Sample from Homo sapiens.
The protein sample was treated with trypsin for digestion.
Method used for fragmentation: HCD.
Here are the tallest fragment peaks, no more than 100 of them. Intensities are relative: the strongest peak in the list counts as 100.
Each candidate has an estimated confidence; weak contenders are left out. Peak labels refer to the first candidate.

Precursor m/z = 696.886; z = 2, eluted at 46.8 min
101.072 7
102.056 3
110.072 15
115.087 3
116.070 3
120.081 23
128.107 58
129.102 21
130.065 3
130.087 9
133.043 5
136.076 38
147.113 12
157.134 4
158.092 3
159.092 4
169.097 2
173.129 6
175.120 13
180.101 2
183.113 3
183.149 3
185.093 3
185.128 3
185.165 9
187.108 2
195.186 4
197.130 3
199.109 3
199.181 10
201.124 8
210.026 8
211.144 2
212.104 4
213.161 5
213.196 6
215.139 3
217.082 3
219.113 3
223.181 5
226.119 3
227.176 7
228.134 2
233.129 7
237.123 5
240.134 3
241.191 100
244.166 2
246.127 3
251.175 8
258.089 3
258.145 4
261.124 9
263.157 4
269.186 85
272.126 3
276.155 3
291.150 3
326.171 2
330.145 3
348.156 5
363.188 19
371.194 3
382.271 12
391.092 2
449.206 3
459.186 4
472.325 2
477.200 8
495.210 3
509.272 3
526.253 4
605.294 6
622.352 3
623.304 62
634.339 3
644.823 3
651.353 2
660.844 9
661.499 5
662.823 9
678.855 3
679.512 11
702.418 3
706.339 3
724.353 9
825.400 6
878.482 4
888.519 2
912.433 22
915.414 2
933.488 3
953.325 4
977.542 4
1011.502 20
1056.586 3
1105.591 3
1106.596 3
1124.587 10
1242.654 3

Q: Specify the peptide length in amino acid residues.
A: The peptide has 12 residues.

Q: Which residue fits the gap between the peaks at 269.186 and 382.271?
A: Observed difference: 113.085. Matching residue: leucine or isoleucine (L/I). Residue mass: 113.084.

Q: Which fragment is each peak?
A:
y1	147.113
y2	276.155
y3	363.188
y4	526.253
y5	623.304
y6	724.353
y7	825.400
y8	912.433
y9	1011.502
y10	1124.587
b2	269.186
b3	382.271
y1-18	129.102
y1-17	130.087
y2-18	258.145
y5-18	605.294
y6-18	706.339
b2-18	251.175
a1	128.107
a2	241.191
internal-VS-18	169.097
internal-IV-28	185.165
internal-VS	187.108
internal-TP	199.109
internal-LI-28	199.181
internal-IV	213.161
internal-SE	217.082
internal-LI	227.176
internal-PY-28	233.129
internal-PY	261.124
internal-PYS-18	330.145
internal-PYS	348.156
internal-TPYS	449.206
internal-PYSE	477.200
imm. E	102.056
imm. Y	136.076

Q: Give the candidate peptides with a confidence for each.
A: {"[Acetyl]-LLIVSTTPYSEK": "confident, 99%"}

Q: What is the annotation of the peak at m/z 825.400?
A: The signal at m/z 825.400 corresponds to y7, namely the last 7 residues (TTPYSEK), charge 1+.

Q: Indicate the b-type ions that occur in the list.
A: b2 and b3.

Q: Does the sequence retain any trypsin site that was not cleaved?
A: Zero missed sites.

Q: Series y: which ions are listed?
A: y1, y2, y3, y4, y5, y6, y7, y8, y9 and y10.